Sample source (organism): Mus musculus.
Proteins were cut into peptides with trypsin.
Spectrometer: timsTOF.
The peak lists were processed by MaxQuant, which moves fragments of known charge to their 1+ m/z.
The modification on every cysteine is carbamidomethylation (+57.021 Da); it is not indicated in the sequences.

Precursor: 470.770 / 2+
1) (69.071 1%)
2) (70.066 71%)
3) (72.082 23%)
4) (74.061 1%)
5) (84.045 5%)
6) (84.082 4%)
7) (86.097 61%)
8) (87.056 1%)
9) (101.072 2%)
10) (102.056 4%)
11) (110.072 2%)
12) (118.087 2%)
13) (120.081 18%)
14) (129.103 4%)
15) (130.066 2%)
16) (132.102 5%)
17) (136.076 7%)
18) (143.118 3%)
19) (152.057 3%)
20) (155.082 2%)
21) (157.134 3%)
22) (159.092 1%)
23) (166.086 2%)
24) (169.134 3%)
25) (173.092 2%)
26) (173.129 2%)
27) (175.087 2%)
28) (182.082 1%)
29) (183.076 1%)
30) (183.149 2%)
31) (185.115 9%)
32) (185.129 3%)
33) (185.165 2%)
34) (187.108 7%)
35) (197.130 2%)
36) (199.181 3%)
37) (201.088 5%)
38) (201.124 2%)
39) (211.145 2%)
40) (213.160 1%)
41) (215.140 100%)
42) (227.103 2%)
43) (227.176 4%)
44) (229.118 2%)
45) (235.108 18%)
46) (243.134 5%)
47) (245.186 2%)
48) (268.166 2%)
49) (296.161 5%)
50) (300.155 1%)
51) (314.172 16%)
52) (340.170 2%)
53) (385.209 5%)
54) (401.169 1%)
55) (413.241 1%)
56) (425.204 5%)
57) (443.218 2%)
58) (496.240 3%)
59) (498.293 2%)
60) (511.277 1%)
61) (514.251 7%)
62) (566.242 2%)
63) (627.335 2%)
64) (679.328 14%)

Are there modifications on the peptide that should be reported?
None.

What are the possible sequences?
EALEALVPV
Estimated probability: 99%

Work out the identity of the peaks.
70.07 imm P; 72.08 imm V; 84.05 imm E-18; 86.10 imm L/I; 102.06 a1; 118.09 y1; 157.13 int AL-28; 173.09 a2; 183.08 b2-18; 185.13 int AL; 185.17 int LV-28; 197.13 y2-18; 201.09 b2; 213.16 int LV; 215.14 y2; 243.13 int LE; 296.16 b3-18; 314.17 b3; 385.21 int ALEA; 413.24 int EALV; 425.20 b4-18; 443.22 b4; 496.24 b5-18; 514.25 b5; 627.34 b6

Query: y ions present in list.
y1 and y2.